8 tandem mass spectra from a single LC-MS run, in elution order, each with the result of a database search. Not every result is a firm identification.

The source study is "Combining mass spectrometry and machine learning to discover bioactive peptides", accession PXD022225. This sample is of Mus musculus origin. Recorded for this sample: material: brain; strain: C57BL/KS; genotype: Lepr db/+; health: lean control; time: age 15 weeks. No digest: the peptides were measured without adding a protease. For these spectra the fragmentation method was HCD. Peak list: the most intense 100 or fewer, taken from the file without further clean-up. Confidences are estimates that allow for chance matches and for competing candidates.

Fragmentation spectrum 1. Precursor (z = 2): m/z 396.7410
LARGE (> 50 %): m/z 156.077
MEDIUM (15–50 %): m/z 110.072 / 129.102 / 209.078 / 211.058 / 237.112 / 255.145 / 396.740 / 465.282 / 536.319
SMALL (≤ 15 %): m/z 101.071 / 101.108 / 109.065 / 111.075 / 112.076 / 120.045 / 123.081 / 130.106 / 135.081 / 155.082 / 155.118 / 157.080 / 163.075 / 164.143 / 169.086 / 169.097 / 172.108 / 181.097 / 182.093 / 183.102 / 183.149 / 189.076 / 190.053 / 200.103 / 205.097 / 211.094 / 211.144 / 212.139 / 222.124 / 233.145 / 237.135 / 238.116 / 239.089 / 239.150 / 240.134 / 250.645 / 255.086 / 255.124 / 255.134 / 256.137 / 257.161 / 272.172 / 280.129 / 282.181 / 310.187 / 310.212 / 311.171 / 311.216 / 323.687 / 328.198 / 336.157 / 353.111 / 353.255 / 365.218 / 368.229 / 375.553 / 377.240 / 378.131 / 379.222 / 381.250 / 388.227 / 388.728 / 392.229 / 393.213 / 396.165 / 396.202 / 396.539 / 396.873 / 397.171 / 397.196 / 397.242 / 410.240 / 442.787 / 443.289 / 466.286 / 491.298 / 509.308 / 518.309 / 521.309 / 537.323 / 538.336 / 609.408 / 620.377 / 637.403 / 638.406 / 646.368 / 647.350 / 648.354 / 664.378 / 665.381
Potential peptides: not identified

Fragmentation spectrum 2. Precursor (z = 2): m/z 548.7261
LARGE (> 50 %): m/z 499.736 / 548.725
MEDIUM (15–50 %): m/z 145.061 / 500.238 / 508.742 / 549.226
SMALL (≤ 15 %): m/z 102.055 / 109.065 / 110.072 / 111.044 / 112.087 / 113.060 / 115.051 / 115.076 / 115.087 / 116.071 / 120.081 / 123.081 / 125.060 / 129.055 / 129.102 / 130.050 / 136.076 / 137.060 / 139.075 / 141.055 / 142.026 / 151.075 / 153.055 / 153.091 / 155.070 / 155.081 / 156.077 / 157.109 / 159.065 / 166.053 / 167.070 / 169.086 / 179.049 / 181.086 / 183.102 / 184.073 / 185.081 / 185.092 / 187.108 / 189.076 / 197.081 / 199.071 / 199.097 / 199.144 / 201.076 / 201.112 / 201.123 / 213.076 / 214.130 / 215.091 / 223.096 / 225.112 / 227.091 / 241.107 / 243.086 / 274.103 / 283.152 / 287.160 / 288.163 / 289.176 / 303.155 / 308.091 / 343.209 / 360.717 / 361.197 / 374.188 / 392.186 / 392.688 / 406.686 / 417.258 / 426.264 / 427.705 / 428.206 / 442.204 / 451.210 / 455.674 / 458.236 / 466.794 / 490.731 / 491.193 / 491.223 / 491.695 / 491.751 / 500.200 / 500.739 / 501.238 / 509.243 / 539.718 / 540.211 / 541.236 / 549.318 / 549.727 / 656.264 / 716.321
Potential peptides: not identified

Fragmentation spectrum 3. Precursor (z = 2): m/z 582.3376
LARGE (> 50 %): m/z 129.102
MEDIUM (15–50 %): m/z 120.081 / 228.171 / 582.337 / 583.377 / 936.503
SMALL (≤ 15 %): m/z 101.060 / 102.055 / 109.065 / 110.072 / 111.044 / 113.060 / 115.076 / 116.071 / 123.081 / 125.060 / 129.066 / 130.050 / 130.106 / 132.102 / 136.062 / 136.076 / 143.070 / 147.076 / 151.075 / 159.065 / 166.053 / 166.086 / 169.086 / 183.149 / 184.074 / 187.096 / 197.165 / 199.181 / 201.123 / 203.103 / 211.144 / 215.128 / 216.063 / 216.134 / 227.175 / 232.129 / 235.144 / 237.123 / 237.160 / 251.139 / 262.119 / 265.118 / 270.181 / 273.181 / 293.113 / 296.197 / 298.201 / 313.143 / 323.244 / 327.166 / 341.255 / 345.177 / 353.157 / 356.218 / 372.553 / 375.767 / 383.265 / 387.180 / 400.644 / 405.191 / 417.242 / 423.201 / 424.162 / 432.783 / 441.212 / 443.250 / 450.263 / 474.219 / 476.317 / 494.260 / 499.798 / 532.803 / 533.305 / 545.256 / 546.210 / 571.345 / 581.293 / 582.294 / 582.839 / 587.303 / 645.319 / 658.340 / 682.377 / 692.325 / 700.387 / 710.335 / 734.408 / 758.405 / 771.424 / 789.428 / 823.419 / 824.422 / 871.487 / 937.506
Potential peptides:
1. VKLIESKEAF: 98%
Chemical formula: C54H90N12O16
Mass error: +0.7 ppm
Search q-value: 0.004
Organism: Mus musculus
Order taken from the database: E5-S6, K7-E8
Assigned peaks: y1 166.09, y2 237.12, y4 494.26, y6 710.34, y7 823.42, y8 936.50, y9²⁺ 532.80, b2 228.17, b3 341.26, b9²⁺ 499.80, y6-H2O 692.33, b2-NH3 211.14, b3-H2O 323.24, precursor²⁺ 582.34, internal ESK-H2O 327.17, internal ESK 345.18, internal LIE 356.22, internal LIES 443.25, internal ESKE 474.22, imm. E 102.06, imm. F 120.08, y9²⁺ M+1 533.31, precursor²⁺ M+1 582.84, y7 M+1 824.42, y8 M+1 937.51

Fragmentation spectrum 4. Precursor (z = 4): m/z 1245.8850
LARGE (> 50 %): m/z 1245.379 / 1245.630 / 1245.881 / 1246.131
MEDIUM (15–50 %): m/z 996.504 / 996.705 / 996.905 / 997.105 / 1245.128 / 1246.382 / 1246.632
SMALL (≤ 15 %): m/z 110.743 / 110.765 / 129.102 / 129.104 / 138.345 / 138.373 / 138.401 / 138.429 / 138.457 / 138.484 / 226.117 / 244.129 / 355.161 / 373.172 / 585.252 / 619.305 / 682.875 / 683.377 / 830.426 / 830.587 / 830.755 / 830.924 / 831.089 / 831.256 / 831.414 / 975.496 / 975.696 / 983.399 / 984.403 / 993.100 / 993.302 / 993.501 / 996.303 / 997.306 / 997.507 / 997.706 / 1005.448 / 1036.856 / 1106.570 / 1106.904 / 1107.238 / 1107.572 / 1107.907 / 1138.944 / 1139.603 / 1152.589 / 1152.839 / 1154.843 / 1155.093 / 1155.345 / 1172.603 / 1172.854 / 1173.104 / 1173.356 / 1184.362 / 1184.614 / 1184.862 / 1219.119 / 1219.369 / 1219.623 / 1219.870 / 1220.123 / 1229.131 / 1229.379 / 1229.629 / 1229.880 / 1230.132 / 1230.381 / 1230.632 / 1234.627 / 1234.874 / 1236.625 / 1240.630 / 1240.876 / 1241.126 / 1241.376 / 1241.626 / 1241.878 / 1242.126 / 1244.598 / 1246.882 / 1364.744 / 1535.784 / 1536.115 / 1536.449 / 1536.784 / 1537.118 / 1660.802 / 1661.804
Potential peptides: no reliable match

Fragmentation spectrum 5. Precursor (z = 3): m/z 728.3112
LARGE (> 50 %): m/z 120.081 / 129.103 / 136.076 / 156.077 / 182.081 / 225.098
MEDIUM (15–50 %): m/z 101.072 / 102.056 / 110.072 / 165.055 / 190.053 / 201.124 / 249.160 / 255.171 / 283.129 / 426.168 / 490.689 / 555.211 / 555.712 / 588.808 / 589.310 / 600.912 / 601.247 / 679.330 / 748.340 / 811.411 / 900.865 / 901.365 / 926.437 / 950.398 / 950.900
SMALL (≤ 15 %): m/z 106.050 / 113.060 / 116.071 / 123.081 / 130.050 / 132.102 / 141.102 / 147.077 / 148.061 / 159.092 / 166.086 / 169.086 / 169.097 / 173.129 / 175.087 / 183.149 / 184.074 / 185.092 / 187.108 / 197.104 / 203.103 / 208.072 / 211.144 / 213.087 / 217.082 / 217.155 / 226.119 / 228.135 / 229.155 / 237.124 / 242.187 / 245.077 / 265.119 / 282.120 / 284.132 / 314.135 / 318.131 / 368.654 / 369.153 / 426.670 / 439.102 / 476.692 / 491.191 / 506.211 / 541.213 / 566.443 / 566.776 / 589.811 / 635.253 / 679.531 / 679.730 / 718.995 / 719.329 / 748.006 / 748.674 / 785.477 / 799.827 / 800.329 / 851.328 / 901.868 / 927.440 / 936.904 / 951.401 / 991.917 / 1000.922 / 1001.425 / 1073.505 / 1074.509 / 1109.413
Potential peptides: none found

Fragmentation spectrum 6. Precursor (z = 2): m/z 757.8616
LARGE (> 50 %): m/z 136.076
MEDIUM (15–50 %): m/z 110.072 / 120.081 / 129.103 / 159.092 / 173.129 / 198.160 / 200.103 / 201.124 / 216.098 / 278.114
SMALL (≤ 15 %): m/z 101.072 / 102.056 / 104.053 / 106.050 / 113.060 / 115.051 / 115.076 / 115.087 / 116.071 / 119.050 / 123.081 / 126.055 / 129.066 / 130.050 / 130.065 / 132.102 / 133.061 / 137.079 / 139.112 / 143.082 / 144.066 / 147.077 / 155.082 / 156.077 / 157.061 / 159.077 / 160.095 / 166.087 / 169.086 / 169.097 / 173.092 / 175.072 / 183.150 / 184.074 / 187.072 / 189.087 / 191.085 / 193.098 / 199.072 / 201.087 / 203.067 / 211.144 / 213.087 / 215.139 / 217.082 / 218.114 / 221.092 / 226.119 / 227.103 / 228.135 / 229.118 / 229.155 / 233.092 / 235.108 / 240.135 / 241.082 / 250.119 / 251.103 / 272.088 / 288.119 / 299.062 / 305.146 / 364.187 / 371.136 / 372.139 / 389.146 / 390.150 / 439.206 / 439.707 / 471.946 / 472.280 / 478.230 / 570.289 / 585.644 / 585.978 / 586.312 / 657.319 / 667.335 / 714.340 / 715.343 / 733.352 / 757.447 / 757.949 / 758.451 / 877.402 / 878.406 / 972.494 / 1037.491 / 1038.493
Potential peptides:
1. SLYNPGSTLNYSQA: 90%
Chemical formula: C66H99N17O24
Mass error: +2.5 ppm
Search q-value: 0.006
Organism: Mus musculus
Order taken from the database: S1-L2, P5-Y11, Q13-A14
Assigned peaks: y2 218.11, y3 305.15, y10 1037.49, b2 201.12, b3 364.19, b4 478.23, y2-H2O 200.10, y2-NH3 201.09, y3-NH3 288.12, a2 173.13, internal PGSTLN 570.29, imm. Q 101.07, imm. Y 136.08, imm. Y M+1 137.08, y10 M+1 1038.49

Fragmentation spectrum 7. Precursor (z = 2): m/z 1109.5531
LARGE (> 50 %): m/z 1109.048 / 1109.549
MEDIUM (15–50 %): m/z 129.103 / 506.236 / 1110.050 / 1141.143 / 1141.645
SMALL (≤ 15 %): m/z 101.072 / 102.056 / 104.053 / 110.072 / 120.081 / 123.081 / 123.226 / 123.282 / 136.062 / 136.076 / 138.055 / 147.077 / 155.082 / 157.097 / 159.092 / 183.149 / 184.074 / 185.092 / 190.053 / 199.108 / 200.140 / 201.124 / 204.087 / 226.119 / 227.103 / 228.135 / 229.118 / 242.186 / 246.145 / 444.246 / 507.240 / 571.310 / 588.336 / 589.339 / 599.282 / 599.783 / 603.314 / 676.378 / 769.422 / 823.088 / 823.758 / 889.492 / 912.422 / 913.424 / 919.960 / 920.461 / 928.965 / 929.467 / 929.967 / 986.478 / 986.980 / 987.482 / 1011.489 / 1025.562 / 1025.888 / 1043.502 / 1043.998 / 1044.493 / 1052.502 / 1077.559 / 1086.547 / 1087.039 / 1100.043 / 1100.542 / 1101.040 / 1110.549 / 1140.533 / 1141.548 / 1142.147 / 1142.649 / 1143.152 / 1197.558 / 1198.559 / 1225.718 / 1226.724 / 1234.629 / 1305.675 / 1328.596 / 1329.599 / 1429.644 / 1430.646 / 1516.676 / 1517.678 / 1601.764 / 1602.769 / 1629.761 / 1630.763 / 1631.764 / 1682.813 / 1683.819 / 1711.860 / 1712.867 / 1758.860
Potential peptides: no reliable match

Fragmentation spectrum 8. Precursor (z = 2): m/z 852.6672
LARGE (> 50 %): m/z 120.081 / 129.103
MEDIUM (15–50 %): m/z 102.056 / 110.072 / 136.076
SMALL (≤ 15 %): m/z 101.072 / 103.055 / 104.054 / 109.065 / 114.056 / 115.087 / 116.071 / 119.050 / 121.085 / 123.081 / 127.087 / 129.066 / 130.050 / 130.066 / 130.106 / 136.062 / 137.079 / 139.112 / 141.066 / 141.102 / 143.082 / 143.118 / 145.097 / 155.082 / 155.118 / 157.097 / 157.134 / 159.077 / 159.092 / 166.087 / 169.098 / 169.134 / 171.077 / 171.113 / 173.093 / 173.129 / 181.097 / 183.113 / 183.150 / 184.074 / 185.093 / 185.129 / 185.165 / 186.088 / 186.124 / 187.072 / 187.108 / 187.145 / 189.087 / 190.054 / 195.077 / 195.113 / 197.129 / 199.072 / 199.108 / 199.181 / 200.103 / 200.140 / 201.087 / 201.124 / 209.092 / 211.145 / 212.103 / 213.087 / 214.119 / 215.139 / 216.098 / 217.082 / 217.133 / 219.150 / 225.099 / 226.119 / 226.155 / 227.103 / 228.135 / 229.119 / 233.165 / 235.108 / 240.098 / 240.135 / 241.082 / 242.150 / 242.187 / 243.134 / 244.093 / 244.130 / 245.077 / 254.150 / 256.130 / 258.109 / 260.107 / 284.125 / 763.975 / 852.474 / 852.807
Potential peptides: no confident match